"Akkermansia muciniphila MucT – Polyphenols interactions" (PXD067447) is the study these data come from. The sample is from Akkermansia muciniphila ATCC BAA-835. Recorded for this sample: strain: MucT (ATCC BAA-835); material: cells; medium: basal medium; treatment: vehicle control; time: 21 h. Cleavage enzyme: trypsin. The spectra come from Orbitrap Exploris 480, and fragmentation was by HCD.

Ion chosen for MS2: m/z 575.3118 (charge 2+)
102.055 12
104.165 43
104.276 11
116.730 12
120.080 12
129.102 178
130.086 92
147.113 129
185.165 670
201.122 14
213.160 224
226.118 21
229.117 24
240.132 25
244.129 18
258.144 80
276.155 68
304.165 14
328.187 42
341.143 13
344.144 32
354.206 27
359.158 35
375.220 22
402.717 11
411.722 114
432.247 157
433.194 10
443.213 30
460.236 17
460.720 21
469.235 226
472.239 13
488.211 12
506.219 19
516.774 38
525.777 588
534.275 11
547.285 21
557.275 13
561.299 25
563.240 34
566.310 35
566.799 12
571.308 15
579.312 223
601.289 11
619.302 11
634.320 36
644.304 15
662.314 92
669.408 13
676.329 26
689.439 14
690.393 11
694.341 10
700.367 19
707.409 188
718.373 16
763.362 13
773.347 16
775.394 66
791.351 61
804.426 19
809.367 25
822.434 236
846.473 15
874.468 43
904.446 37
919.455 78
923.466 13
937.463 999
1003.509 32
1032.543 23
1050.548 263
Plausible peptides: {"VLDDKFGVEK": "very high"}
Calculated mass: 1148.6077 Da; Error: +1.1 ppm; Cleavages seen: 9 of 9; From protein: Glyceraldehyde-3-phosphate dehydrogenase (Amuc_1417, B2UKW7); Protein positions: 162-171; Order taken from the database: none
What each peak is:
m/z 102.055: immonium E
m/z 120.080: immonium F
m/z 129.102: y1-18
m/z 130.086: y1-17
m/z 147.113: y1
m/z 185.165: a2
m/z 201.122: int. LD-28
m/z 213.160: b2
m/z 229.117: int. LD
m/z 244.129: int. DK
m/z 258.144: y2-18
m/z 276.155: y2
m/z 304.165: int. FGV
m/z 328.187: b3
m/z 344.144: int. LDD
m/z 354.206: y6(2+)
m/z 359.158: int. DDK
m/z 375.220: y3
m/z 402.717: y7-18(2+)
m/z 411.722: y7(2+)
m/z 432.247: y4
m/z 443.213: b4
m/z 460.720: y8-17(2+)
m/z 469.235: y8(2+)
m/z 472.239: int. LDDK
m/z 516.774: y9-18(2+)
m/z 525.777: y9(2+)
m/z 561.299: y5-18
m/z 566.310: parent-18(2+)
m/z 566.799: parent-17(2+)
m/z 571.308: b5
m/z 579.312: y5
m/z 700.367: b6-18
m/z 707.409: y6
m/z 718.373: b6
m/z 775.394: b7
m/z 804.426: y7-18
m/z 822.434: y7
m/z 846.473: a8
m/z 874.468: b8
m/z 919.455: y8-18
m/z 937.463: y8
m/z 1003.509: b9
m/z 1032.543: y9-18
m/z 1050.548: y9